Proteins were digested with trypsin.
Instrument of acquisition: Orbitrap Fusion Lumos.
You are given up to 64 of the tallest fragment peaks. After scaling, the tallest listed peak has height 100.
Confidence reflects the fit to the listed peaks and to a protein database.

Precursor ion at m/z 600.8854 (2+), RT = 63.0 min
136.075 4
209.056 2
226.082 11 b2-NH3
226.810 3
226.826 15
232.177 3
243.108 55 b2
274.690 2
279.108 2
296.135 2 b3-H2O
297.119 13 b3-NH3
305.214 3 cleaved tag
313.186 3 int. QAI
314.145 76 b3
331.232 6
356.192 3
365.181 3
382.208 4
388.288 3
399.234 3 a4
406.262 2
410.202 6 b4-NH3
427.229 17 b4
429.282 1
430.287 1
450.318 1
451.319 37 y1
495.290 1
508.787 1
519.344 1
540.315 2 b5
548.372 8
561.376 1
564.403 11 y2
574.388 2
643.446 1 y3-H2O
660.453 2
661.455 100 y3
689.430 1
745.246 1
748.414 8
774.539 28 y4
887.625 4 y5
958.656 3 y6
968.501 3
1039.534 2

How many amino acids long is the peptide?
Peptide length = 8 residues.

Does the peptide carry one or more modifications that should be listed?
Yes, it carries a TMTpro tag on K8.

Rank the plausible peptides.
#1 NQAILPLK[TMTpro] [99%]

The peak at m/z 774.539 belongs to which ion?
m/z 774.539, ion y4, the last 4 residues (LPLK), charge 1+.